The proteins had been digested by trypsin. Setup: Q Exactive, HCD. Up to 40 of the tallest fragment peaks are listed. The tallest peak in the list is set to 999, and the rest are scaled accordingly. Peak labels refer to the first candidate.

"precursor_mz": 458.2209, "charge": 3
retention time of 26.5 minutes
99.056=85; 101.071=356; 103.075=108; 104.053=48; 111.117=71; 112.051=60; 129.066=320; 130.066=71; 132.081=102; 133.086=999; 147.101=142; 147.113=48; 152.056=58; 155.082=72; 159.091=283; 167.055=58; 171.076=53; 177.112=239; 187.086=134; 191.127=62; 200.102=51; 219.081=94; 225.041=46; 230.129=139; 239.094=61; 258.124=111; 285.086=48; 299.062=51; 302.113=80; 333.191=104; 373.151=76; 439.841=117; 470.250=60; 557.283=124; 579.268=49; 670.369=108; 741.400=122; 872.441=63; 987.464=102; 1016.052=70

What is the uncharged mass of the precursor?
Evaluating 3 × (m/z − 1.00728) gives 1371.641 Da.

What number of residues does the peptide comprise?
It contains 12 residues.

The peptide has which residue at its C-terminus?
K, lysine.

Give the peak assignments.
a2 = 101.071, imm(M) = 104.053, b2 = 129.066, y1 = 147.113, imm(W) = 159.091, b3 = 200.102, y2 = 333.191, int. AWD = 373.151, y3 = 470.250, y4 = 557.283, y5 = 670.369, y6 = 741.400, y7 = 872.441, y8 = 987.464

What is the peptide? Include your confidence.
- GAAWDMALSHWK (prob. 0.99)